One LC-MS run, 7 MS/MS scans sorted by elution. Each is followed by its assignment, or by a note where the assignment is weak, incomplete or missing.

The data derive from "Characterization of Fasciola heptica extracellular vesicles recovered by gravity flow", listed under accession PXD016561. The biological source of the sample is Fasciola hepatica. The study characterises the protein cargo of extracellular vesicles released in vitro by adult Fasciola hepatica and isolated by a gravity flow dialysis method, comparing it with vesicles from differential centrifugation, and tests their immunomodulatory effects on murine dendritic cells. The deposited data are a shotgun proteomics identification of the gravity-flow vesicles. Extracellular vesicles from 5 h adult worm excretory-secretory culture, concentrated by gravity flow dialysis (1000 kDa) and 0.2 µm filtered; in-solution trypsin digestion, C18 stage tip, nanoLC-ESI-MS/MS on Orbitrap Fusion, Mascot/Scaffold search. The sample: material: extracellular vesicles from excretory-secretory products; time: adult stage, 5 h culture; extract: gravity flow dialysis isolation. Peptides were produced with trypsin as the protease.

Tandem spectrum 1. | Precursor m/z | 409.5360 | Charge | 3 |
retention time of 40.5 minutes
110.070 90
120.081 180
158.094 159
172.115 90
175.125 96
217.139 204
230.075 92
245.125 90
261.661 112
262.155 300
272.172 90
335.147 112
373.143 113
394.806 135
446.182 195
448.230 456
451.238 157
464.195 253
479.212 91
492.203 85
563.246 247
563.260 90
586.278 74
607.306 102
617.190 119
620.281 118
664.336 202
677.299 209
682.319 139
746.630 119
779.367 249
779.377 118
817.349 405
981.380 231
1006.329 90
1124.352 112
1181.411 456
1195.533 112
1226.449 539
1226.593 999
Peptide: unknown

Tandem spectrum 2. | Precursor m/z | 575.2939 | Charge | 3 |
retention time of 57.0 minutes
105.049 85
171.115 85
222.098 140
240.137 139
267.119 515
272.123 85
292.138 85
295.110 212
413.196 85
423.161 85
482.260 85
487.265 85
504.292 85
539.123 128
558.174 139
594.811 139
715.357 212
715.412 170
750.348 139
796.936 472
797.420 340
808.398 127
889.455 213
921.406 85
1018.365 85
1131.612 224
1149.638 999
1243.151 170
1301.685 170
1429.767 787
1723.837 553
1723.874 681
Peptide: MYGALQGLNKAETAEK
Reliability: outside chance
Competing matches: none close
Annotated peaks:
- 267.119: a2
- 295.110: b2
- 423.161: b4
- 594.811: y11++
- 1301.685: y12
- 1429.767: y14

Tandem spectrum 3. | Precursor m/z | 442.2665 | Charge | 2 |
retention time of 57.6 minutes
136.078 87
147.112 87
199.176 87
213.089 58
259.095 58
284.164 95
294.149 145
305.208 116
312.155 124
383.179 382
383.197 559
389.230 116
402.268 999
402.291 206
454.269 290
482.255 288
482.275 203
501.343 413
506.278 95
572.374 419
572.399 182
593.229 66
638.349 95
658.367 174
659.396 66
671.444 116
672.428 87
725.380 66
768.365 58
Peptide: [-17.0265]-QLSILAQK
Reliability: outside chance
Competing matches: none close
Annotated peaks:
- 147.112: y1
- 284.164: a3
- 294.149: b3-H2O
- 312.155: b3
- 572.374: y5
- 659.396: y6

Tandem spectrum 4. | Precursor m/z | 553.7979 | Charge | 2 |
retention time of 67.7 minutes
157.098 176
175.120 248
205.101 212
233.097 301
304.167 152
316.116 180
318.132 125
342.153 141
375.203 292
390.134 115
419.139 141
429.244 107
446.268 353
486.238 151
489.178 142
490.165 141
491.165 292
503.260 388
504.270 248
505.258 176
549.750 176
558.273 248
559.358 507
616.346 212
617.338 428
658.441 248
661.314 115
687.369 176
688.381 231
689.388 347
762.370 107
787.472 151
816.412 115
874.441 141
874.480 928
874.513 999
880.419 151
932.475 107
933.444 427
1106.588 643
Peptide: unidentified

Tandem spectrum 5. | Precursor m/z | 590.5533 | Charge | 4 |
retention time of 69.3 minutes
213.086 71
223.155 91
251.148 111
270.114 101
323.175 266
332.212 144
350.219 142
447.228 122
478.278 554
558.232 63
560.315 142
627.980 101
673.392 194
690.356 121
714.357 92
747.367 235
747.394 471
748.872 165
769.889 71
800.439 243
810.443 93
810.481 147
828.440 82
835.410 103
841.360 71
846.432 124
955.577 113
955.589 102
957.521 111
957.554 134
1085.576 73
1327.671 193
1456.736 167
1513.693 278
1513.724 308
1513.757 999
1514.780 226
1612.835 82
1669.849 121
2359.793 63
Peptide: not identified

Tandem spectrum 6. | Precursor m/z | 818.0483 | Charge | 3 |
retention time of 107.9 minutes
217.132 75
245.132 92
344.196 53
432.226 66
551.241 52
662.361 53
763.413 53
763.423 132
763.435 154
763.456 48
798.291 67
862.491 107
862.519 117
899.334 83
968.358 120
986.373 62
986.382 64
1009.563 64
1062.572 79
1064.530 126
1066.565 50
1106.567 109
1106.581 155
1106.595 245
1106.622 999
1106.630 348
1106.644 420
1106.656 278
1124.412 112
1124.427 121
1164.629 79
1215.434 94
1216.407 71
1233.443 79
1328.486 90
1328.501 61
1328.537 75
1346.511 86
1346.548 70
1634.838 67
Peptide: none found

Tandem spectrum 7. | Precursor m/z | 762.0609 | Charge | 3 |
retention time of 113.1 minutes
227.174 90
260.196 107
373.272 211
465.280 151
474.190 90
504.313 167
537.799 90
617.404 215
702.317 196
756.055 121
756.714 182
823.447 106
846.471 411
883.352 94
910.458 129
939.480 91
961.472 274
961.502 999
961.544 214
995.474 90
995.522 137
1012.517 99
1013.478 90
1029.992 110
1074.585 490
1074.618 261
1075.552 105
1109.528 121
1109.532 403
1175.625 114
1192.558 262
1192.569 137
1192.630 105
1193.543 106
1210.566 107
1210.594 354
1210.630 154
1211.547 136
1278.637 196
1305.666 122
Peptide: not identified